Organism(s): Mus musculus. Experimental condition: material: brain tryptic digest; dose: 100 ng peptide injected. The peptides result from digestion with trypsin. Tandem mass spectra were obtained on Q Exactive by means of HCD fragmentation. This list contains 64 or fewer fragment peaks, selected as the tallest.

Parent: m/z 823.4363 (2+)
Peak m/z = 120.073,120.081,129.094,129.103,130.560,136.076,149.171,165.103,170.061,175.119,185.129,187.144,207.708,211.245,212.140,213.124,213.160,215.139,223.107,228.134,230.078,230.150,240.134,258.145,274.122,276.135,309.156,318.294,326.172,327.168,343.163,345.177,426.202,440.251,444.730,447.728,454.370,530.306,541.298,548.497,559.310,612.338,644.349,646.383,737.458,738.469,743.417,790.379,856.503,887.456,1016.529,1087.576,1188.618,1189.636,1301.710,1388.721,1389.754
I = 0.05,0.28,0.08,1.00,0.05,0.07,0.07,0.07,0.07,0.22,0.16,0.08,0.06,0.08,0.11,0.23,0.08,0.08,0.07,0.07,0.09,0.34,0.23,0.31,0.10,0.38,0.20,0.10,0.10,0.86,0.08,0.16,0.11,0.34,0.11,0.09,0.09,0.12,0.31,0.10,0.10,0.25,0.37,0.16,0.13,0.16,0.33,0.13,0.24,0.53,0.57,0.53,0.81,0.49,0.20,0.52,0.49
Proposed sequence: [+57.0215]-VTSLTAC[+57.0215]LVNQNLR
Confidence in the match: favoured
Neutral mass: 1644.858 Da
Identified fragments: [(129.103, "a1"), (175.119, "y1"), (187.144, "LT-28 internal"), (213.160, "LV internal"), (215.139, "LT internal"), (228.134, "NL internal"), (230.150, "a2"), (240.134, "b2-18"), (258.145, "b2"), (274.122, "C[+57.0215]L internal"), (327.168, "b3-18"), (345.177, "b3"), (440.251, "b4-18"), (530.306, "y4"), (541.298, "b5-18"), (559.310, "b5"), (612.338, "b6-18"), (644.349, "y5"), (743.417, "y6"), (790.379, "b7"), (856.503, "y7"), (1016.529, "y8"), (1087.576, "y9"), (1188.618, "y10"), (1301.710, "y11")]